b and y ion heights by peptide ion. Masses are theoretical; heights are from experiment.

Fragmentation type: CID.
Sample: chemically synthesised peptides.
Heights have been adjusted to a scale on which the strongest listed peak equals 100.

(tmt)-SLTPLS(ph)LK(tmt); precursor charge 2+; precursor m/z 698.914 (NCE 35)
317.202  24 [b1]
376.276  62 [y1]
385.225  4 [y4^2]
430.286  24 [b2]
433.751  4 [y5^2]
484.275  1 [y6^2]
489.360  100 [y2]
531.334  94 [b3]
540.817  29 [y7^2]
628.387  45 [b4]
656.358  44 [y3]
741.471  13 [b5]
769.442  28 [y4]
866.495  37 [y5]
908.469  4 [b6]
967.543  11 [y6]
1021.553  7 [b7]
1080.627  3 [y7]

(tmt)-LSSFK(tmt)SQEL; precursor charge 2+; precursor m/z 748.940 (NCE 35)
343.254  11 [b1]
430.286  6 [b2]
511.326  13 [b5^2]
517.318  4 [b3]
554.842  10 [b6^2]
577.816  1 [y8^2]
618.871  37 [b7^2]
664.387  4 [b4]
683.393  100 [b8^2]
833.493  7 [y5]
980.561  7 [y6]
1021.645  2 [b5]
1067.593  9 [y7]
1108.677  2 [b6]
1154.625  28 [y8]

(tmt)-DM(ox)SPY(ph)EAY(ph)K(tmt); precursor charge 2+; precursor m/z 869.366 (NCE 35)
345.197  92 [b1]
376.276  35 [y1]
492.233  43 [b2]
531.711  2 [y5^2]
579.265  81 [b3]
580.237  31 [y6^2]
619.305  24 [y2]
676.317  10 [b4]
690.343  57 [y3]
697.271  8 [y8^2]
819.385  62 [y4]
919.347  12 [b5]
1048.390  28 [b6]
1062.415  47 [y5]
1119.427  10 [b7]
1159.468  100 [y6]
1246.500  49 [y7]
1362.456  13 [b8]
1393.535  30 [y8]

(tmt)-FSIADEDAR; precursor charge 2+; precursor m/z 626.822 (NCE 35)
246.156  64 [y2]
361.183  4 [y3]
377.239  6 [b1]
464.271  4 [b2]
490.226  24 [y4]
577.355  7 [b3]
605.253  3 [y5]
648.392  6 [b4]
676.290  3 [y6]
763.419  44 [b5]
789.374  2 [y7]
876.406  8 [y8]
892.461  7 [b6]
1007.488  100 [b7]
1078.525  4 [b8]

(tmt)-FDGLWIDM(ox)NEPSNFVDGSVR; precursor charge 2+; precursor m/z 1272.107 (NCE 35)
377.239  3 [b1]
418.241  45 [y4]
492.266  46 [b2]
533.268  4 [y5]
549.287  9 [b3]
632.336  3 [y6]
662.371  22 [b4]
779.405  4 [y7]
848.450  26 [b5]
893.448  4 [y8]
961.534  24 [b6]
980.480  2 [y9]
1076.561  98 [b7]
1077.532  100 [y10]
1206.575  9 [y11]
1223.597  7 [b8]
1320.618  9 [y12]
1337.640  5 [b9]
1466.682  26 [b10]
1467.653  50 [y13]
1582.680  12 [y14]
1650.767  1 [b12]
1695.764  6 [y15]
1764.810  2 [b13]
1881.844  6 [y16]
1911.878  2 [b14]

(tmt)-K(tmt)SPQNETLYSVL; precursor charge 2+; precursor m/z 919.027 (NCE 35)
571.832  13 [b6^2]
587.428  8 [b1]
622.356  39 [b7^2]
674.460  6 [b2]
678.898  82 [b8^2]
760.430  100 [b9^2]
803.946  94 [b10^2]
853.480  39 [b11^2]
899.571  3 [b4]
1013.614  2 [b5]
1142.657  5 [b6]
1163.594  2 [y10]
1243.705  5 [b7]
1356.789  6 [b8]

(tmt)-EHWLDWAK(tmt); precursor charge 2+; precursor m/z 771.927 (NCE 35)
359.213  15 [b1]
376.276  28 [y1]
447.313  13 [y2]
496.272  19 [b2]
584.293  2 [b7^2]
592.824  8 [y7^2]
633.392  99 [y3]
682.351  22 [b3]
748.419  31 [y4]
795.435  14 [b4]
861.503  28 [y5]
910.462  100 [b5]
1047.583  27 [y6]
1096.541  9 [b6]
1167.578  12 [b7]
1184.641  24 [y7]

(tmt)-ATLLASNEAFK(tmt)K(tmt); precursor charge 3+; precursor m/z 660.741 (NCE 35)
301.207  10 [b1]
367.270  4 [y2^2]
376.276  26 [y1]
402.255  10 [b2]
440.805  13 [y3^2]
476.323  57 [y4^2]
515.339  25 [b3]
540.845  8 [y5^2]
597.866  8 [y6^2]
628.423  24 [b4]
641.382  100 [y7^2]
676.901  29 [y8^2]
699.460  18 [b5]
733.534  41 [y2]
786.492  7 [b6]
789.985  24 [y10^2]
802.974  25 [b11^2]
840.508  46 [y11^2]
880.602  16 [y3]
900.535  5 [b7]
951.639  8 [y4]
1029.578  15 [b8]
1080.682  2 [y5]
1100.615  5 [b9]
1194.725  3 [y6]
1247.683  2 [b10]
1281.757  3 [y7]
1352.794  2 [y8]

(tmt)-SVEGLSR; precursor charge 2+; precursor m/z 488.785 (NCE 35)
175.119  29 [y1]
262.151  4 [y2]
317.202  20 [b1]
375.235  3 [y3]
416.271  27 [b2]
432.257  100 [y4]
545.313  98 [b3]
561.299  25 [y5]
602.335  44 [b4]
660.367  18 [y6]
715.419  71 [b5]
802.451  55 [b6]